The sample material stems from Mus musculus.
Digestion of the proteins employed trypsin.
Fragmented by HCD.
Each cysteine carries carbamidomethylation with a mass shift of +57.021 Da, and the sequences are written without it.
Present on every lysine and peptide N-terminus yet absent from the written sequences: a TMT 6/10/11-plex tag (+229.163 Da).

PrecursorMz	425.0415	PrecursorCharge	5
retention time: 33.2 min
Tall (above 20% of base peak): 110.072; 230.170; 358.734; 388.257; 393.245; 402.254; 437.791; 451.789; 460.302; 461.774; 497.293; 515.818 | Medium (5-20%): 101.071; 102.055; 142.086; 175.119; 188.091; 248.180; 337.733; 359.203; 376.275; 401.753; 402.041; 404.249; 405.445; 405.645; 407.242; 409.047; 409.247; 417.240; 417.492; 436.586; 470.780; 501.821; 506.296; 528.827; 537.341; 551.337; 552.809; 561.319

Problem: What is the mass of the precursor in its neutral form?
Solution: 2120.171 Da, which is the difference m/z − 1.00728 multiplied by 5.

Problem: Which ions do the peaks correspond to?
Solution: 402.254 -> b3^2 | 110.072 -> imm. H | 515.818 -> b5^2 | 230.170 -> intact tag | 358.734 -> y4^2 | 461.774 -> y6-H3PO4^2 | 451.789 -> b4^2 | 393.245 -> b3-H2O^2 | 497.293 -> y7-H3PO4^2 | 551.337 -> b6^2 | 101.071 -> imm. Q | 337.733 -> b2^2 | 405.645 -> parent-H3PO4^5+i | 376.275 -> y1 | 561.319 -> y8-H3PO4^2 | 405.445 -> parent-H3PO4^5 | 102.055 -> imm. E

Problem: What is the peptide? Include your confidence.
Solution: KSEVQAHS(ph)PSRK
Certainty: very high

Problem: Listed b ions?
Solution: b2, b3, b4, b5 and b6.

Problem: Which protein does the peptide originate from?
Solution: Microtubule-associated protein 2 (Map2, P20357), residues 1478 to 1489.